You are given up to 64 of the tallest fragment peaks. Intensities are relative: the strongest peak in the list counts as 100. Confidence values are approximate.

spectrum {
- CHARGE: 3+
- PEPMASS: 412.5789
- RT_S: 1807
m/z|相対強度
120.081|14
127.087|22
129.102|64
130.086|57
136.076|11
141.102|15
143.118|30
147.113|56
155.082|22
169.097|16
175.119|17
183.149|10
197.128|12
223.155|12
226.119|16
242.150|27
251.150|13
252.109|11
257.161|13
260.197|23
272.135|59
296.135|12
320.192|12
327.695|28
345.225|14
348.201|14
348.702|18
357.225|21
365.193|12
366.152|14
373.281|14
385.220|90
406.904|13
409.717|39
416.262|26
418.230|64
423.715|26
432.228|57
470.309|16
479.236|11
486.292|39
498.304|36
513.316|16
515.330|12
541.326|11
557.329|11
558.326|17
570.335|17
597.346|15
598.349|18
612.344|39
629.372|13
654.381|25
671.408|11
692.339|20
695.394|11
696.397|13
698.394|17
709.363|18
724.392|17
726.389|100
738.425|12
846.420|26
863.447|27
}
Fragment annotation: 147.11 -> y1 +K, 260.20 -> y2 +L, 373.28 -> y3 +I, 738.43 -> y6 +NNH, 272.14 -> b2 +RD, 385.22 -> b3 +L, 498.30 -> b4 +L, 612.34 -> b5 +N, 726.39 -> b6 +N, 863.45 -> b7 +H, 432.23 -> b7++, 129.10 -> y1-H2O, 130.09 -> y1-NH3, 709.36 -> b6-NH3, 846.42 -> b7-NH3, 423.72 -> b7-NH3++, 357.23 -> a3, 470.31 -> a4, 698.39 -> a6, 406.90 -> precursor-NH3+++, 223.16 -> int HI-CO, 251.15 -> int HI, 252.11 -> int NH, 365.19 -> int NHI, 366.15 -> int NNH, 479.24 -> int LNNH
Top candidate: RDLLNNHILK
Estimated confidence: 99%
Other possibilities: n/a
Calculated monoisotopic mass: 1234.7146 Da; Explained intensity: 54%; Bond coverage: 8 of 9; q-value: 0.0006; Species: Homo sapiens; Neutral mass: 1234.715 Da

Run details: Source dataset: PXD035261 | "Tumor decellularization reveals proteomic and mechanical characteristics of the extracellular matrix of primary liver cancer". Source organism: Homo sapiens. Peptides were generated by digestion with trypsin. Spectra were acquired by HCD fragmentation; the instrument was Orbitrap Fusion Lumos.